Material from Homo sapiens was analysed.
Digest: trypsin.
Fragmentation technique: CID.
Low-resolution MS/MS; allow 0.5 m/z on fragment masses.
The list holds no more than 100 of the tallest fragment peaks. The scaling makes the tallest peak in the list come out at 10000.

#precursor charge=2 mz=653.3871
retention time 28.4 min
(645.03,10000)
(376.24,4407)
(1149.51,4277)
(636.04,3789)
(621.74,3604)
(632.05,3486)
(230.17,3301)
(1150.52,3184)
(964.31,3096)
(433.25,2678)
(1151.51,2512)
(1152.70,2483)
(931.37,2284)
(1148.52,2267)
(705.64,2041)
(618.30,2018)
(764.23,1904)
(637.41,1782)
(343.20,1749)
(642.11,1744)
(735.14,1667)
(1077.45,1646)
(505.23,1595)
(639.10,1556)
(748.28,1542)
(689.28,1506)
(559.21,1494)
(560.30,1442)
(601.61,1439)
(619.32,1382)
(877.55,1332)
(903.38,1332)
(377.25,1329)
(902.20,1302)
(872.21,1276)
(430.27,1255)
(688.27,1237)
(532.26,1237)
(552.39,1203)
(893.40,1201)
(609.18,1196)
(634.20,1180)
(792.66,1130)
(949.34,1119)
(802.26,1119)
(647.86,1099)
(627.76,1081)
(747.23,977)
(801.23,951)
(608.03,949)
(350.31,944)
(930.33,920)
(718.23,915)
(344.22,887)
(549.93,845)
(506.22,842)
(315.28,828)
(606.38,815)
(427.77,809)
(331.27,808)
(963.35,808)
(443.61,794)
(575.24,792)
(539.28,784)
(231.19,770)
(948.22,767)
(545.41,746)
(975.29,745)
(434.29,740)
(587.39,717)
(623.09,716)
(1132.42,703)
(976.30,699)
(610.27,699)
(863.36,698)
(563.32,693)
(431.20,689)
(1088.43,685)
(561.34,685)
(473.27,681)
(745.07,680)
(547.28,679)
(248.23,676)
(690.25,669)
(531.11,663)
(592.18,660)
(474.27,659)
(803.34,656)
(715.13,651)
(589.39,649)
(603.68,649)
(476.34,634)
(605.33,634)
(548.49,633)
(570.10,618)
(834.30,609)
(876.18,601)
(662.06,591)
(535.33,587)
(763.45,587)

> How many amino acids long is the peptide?
Its length is 7 residues.

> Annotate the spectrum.
315.28 a1+; 343.20 b1+; 376.24 y1+; 377.25 y1+ iso1; 430.27 b2+; 505.23 y2+; 559.21 b3+; 618.30 y3+; 688.27 b4+; 747.23 y4+; 801.23 b5+; 930.33 b6+; 963.35 y6+

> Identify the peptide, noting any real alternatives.
1. (tmt)-LSEEIEK(tmt): fairly high

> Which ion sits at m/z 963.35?
m/z 963.35 = y6+; the last 6 residues (SEEIEK), charge 1+.

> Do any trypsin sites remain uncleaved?
There are none.

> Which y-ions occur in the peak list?
y1, y2, y3, y4 and y6.